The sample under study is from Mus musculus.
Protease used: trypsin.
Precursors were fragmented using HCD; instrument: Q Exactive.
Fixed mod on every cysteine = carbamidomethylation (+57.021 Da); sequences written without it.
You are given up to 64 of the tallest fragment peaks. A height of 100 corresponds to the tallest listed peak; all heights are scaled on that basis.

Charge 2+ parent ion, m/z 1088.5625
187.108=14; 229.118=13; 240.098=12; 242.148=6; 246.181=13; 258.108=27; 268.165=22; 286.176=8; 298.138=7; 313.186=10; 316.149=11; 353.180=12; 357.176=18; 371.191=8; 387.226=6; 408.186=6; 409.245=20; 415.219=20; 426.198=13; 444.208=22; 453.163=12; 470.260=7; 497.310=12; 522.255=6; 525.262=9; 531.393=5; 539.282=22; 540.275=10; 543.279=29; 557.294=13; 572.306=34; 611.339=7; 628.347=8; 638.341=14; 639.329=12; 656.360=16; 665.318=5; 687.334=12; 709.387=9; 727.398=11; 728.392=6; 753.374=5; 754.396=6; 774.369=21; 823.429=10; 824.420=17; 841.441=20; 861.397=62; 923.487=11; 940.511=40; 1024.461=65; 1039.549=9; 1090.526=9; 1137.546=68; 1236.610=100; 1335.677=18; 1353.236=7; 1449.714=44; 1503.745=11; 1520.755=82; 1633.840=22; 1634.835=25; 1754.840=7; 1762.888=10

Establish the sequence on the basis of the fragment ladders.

A precursor at m/z 1088.5625 with charge 2+ means a neutral mass of 2175.110 Da.

With water plus a proton (19.018) as the starting point, the y ladder from the C-terminus reads:
y2 246.181: +227.163 = tentatively K + V, order unknown
y3 409.245: +163.064 = Y
y4 572.306: +163.061 = Y
y5 687.334: +115.028 = D
y6 774.369: +87.035 = S
y7 861.397: +87.028 = S
y8 1024.461: +163.064 = Y
y9 1137.546: +113.085 = L/I
y10 1236.610: +99.064 = V
y11 1335.677: +99.067 = V
y12 1449.714: +114.037 = N
y13 1520.755: +71.041 = A
y14 1633.840: +113.085 = L/I
From the end of the y ladder to the whole peptide (MH+): 542.28 = unidentified residues

Series: b; read from: N-terminus; start: a proton (1.007):
b2 187.108: +186.101 = tentatively S + V, order unknown
b3 286.176: +99.068 = V
b4 415.219: +129.043 = E
b5 543.279: +128.060 = Q
b6 656.360: +113.081 = L/I
b7 727.398: +71.038 = A
b8 841.441: +114.043 = N
b9 940.511: +99.070 = V

Combined: [186.101]VEQLANVVLYSSDYY[227.163]. These steps give only the mass of each gap. Leu and Ile weigh the same, so both are written L.

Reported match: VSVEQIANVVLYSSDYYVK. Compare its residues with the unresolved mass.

- VS: calculated 186.100, observed 186.101
- VK: calculated 227.163, observed 227.163
Calculated mass 2175.110 Da; observed 2175.110 Da.

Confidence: very high, 99%
Labelled peaks: 187.108 is b2 | 229.118 is internal VE | 240.098 is internal EQ-H2O | 242.148 is internal QI | 246.181 is y2 | 258.108 is internal EQ | 268.165 is b3-H2O | 286.176 is b3 | 298.138 is internal SVE-H2O | 313.186 is internal QIA | 316.149 is internal SVE | 353.180 is internal EQI-H2O | 357.176 is internal VEQ | 371.191 is internal EQI | 387.226 is a4 | 409.245 is y3 | 415.219 is b4 | 444.208 is internal SVEQ | 453.163 is internal YSSD | 470.260 is internal VEQI | 525.262 is b5-H2O | 543.279 is b5 | 572.306 is y4 | 639.329 is b6-NH3 | 656.360 is b6 | 687.334 is y5 | 709.387 is b7-H2O | 727.398 is b7 | 774.369 is y6 | 823.429 is b8-H2O | 824.420 is b8-NH3 | 841.441 is b8 | 861.397 is y7 | 923.487 is b9-NH3 | 940.511 is b9 | 1024.461 is y8 | 1137.546 is y9 | 1236.610 is y10 | 1335.677 is y11 | 1449.714 is y12 | 1503.745 is y13-NH3 | 1520.755 is y13 | 1633.840 is y14 | 1634.835 is y14 13C